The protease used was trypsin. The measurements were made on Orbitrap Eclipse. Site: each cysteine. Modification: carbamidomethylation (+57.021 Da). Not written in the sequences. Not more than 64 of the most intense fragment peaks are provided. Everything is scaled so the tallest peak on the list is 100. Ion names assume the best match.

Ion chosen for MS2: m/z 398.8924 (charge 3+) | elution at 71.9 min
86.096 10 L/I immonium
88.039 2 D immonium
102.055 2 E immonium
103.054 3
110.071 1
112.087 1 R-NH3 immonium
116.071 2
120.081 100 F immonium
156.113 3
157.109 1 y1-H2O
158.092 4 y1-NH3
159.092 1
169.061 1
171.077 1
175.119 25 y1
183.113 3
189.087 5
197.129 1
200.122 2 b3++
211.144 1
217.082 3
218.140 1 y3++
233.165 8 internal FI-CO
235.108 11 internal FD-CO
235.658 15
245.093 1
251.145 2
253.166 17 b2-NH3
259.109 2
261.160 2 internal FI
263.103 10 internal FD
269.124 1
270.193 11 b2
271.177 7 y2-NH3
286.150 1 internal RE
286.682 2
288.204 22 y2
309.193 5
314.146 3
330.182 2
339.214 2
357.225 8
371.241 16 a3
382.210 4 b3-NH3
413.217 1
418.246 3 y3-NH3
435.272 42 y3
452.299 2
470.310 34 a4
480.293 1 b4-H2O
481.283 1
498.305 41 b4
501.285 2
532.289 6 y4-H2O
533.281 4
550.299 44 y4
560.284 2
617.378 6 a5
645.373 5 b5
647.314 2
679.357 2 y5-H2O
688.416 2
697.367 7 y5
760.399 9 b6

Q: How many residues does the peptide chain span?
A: 9 amino acid residues.

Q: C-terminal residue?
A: Arginine (R)

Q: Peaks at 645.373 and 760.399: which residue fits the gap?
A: The interval measures 115.026 and matches aspartate (D), residue mass 115.027.

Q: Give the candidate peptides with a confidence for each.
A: LREVFDFIR
Confidence in the match: 99%

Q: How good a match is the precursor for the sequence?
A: The calculated m/z comes out at 398.8925, for an error of -0.3 ppm.

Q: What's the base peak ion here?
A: For m/z 120.081, the assignment is F immonium: the immonium ion of phenylalanine.

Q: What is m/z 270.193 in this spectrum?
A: The ion observed at m/z 270.193 is b2. It represents the first 2 residues (LR), charge 1+.

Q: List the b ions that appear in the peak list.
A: b2, b3, b4, b5 and b6.